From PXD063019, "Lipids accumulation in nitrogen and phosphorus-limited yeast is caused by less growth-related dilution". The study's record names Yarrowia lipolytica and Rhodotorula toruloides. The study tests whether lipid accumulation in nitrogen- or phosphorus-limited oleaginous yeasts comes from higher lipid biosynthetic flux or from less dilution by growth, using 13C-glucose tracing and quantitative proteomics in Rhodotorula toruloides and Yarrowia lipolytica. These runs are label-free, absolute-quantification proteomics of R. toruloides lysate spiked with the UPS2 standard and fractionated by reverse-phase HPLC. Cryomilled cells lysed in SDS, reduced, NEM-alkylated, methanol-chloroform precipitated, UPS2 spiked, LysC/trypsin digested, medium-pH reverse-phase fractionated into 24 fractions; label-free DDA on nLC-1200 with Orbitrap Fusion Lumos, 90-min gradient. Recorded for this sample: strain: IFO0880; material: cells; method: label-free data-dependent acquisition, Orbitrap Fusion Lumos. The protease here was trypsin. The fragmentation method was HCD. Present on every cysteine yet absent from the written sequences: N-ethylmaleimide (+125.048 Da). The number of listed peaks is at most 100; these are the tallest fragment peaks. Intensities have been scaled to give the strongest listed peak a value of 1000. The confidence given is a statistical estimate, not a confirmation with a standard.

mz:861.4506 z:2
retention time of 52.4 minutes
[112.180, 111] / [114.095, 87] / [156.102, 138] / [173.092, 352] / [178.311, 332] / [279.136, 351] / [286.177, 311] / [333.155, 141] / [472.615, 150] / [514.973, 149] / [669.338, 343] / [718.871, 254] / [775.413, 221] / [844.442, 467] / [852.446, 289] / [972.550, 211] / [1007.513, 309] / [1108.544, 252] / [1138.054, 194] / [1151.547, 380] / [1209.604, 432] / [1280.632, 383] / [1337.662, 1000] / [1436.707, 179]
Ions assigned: y7 = 844.442 | y8 = 1007.513 | y9 = 1108.544 | y10 = 1209.604 | y11 = 1280.632 | y12 = 1337.662 | y12^2 = 669.338 | y13 = 1436.707 | y13^2 = 718.871 | y14^2 = 775.413 | b2 = 173.092 | b3 = 286.177 | parent-H2O^2 = 852.446
Candidate: TAIVGATTYHTFNGLR
Probability: 99%
Mods: none
Theoretical neutral mass: 1720.8897 Da
Explained intensity: 68%
Cleavages seen: 8 of 15
From protein: Succinate dehydrogenase cytochrome b560 subunit (FGENESH: predicted gene_17.78, A0A0K3CP23)
Residues: 121-136
Species: Rhodotorula toruloides
Stretches of unproven order: T1-A2, H10-R16